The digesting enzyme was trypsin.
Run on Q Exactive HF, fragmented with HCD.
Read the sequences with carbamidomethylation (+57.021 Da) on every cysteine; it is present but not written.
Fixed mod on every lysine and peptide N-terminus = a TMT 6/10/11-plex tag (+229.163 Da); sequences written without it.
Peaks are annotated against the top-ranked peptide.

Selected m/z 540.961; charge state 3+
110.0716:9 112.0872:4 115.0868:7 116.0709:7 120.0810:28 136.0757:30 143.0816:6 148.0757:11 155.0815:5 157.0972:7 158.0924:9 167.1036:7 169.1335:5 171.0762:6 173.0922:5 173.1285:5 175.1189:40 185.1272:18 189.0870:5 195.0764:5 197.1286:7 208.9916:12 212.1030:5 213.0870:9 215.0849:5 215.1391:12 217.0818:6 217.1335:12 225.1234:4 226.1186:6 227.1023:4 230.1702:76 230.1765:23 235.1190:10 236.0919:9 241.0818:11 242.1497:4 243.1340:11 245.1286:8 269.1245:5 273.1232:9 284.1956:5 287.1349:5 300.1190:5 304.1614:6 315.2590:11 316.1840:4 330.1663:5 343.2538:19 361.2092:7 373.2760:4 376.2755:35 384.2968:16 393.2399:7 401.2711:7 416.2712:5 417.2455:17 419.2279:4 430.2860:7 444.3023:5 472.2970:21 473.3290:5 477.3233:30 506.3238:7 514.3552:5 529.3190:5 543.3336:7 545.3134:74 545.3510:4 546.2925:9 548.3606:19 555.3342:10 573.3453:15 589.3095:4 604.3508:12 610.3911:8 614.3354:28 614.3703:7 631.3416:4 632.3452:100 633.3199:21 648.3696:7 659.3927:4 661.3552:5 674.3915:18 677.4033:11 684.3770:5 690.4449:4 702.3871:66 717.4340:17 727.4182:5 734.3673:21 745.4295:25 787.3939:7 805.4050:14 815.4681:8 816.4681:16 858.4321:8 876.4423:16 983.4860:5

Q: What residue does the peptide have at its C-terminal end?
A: It is arginine (R).

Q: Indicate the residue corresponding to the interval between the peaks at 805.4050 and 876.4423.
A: The spacing of 71.0373 matches alanine (A), whose residue mass is 71.0371.

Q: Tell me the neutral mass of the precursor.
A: That works out to 1619.861 Da: (m/z − 1.00728) × 3.

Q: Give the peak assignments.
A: y1 +R (175.12) | y2 +E (304.16) | y3 +L (417.25) | y4 +E (546.29) | y5 +S (633.32) | y6 +T (734.37) | y7 +A (805.41) | y8 +A (876.44) | b1 +L (343.25) | b2 +S (430.29) | b3 +D (545.31) | b4 +S (632.35) | b5 +I (745.43) | b6 +A (816.47) | y1-17 (158.09) | y2-17 (287.13) | y7-18 (787.39) | y8-18 (858.43) | b4-18 (614.34) | b5-18 (727.42) | a1 (315.26) | a4 (604.35) | a5 (717.43) | int(SEL) (330.17) | imm(R-17) (112.09) | tag ion (230.17)

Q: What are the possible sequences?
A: LSDSIAATSELER
Confidence in the match: very strong
Likely interfering peptide: LETELQEATK [z=3] - y1 (376.28) | b2 (472.30) | y2 (477.32) | y3 (548.36) | b3 (573.35) | y4 (677.40) | b4 (702.39) | b5 (815.47)